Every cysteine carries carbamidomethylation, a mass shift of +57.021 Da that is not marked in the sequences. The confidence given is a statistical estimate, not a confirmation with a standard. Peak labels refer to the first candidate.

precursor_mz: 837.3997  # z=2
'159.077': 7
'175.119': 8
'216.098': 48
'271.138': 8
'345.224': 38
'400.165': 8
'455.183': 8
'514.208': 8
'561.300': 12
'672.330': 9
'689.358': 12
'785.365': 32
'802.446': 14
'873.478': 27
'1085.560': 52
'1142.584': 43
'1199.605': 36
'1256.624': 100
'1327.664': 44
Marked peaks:
mz,ion
159.077,b2+
175.119,y1+
216.098,b3+
345.224,y3+
400.165,b5-H2O+
514.208,b7-H2O+
561.300,y5+
672.330,y6-NH3+
689.358,y6+
802.446,y7+
873.478,y8+
1085.560,y10+
1142.584,y11+
1199.605,y12+
1256.624,y13+
1327.664,y14+
First choice: TGGMAGGGPDALQTDGLR
Confidence: confident, 99%
Mods: none
Elemental formula: C67H112N22O26S
Share of listed intensity explained: 91%
Bonds covered: 13 of 17
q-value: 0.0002
Source protein: Synaptopodin-2 (Synpo2, Q91YE8)
Measured neutral mass: 1672.785 Da
Residues the ladder does not order: T1-G2, P9-D10, T14-D15, G16-L17

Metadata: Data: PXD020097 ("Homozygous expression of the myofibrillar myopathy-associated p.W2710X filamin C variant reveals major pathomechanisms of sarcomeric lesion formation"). This sample is of Mus musculus origin. Sample conditions: material: soleus muscle fiber sarcoplasm, laser-microdissected; extract: tryptic digest. Digestion: trypsin. Instrument: Q Exactive.